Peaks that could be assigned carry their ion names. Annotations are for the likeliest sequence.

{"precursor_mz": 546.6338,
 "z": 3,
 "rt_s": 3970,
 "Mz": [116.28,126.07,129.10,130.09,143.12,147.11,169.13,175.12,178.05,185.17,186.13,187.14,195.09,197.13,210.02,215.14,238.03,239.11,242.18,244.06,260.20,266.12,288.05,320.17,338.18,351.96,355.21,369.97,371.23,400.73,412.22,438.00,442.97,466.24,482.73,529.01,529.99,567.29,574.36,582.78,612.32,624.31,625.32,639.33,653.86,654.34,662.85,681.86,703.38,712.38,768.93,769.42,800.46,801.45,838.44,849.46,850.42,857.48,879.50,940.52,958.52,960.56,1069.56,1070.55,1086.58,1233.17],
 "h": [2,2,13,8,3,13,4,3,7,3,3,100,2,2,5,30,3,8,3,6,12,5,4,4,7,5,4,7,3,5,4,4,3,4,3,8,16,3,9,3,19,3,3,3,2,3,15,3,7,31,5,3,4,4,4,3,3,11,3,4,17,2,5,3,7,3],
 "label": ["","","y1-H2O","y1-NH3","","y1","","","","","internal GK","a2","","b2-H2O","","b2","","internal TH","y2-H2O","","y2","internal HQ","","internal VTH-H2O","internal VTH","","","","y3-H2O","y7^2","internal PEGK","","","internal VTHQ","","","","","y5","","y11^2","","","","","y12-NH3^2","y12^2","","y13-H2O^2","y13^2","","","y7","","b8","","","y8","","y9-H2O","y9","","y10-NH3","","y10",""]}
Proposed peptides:
* TLVTHQTGPEGKEIK - 99%
Modifications: none | Elemental formula: C71H120N20O24 | Theoretical neutral mass: 1636.8784 Da | From protein: Succinate--CoA ligase [ADP-forming] subunit beta (sucC, P66871) | Location: 80-94 | Species: Staphylococcus aureus | Precursor neutral mass: 1636.880 Da | Residues the ladder does not order: T1-L2, P9-E10, G11-E13

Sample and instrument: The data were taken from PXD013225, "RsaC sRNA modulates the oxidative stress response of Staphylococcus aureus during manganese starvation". Organism of origin: Staphylococcus aureus. Conditions of this sample: material: cytoplasmic proteins; method: label-free nanoLC-MS/MS. Protease: trypsin.